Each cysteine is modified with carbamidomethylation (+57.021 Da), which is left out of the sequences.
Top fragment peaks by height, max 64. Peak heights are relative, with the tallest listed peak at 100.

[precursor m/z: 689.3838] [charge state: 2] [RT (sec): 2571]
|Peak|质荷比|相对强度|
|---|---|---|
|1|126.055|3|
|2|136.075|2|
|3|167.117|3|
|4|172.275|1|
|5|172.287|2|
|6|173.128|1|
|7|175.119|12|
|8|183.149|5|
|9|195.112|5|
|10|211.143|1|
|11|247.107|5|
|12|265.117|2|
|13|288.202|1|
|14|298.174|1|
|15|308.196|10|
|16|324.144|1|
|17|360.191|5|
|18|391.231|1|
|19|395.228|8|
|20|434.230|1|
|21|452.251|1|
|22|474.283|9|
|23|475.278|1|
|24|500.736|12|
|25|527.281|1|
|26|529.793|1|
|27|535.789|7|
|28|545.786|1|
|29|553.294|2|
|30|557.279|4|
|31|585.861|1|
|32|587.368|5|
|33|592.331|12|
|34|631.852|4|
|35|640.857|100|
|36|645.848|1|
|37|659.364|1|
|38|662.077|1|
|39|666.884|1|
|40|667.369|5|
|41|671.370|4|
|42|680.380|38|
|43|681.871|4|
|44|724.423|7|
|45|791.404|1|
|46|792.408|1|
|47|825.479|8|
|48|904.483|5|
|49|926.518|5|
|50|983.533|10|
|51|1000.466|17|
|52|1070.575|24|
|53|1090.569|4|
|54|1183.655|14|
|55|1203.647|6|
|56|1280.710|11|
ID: PPLSGTTHIWIR - firm, 99%
Modified residues: none | Elemental formula: C64H100N18O16 | Calculated mass: 1376.7565 Da | Mass error: -2.5 ppm | Bond coverage: 11 of 11 | Protein: Protocadherin gamma-B1 (PCDHGB1, Q9Y5G3) | Location: 217-228 | Protein's organism: Homo sapiens | Observed mass: 1376.753 Da | Residues the ladder does not order: none
Assigned peaks:
| m/z | ion |
|---|---|
| 167.117 | a_2 |
| 175.119 | y_1 |
| 183.149 | PL-CO internal |
| 195.112 | b_2 |
| 211.143 | PL internal |
| 288.202 | y_2 |
| 298.174 | PLS internal |
| 308.196 | b_3 |
| 395.228 | b_4 |
| 452.251 | b_5 |
| 474.283 | y_3 |
| 527.281 | y_9-NH3++ |
| 535.789 | y_9++ |
| 545.786 | b_10++ |
| 553.294 | b_6 |
| 587.368 | y_4 |
| 592.331 | y_10++ |
| 631.852 | y_11-H2O++ |
| 640.857 | y_11++ |
| 680.380 | prec-H2O++ |
| 724.423 | y_5 |
| 791.404 | b_8 |
| 825.479 | y_6 |
| 904.483 | b_9 |
| 926.518 | y_7 |
| 983.533 | y_8 |
| 1070.575 | y_9 |
| 1090.569 | b_10 |
| 1183.655 | y_10 |
| 1203.647 | b_11 |
| 1280.710 | y_11 |

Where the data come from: Organism: Homo sapiens. Fragmentation used: HCD.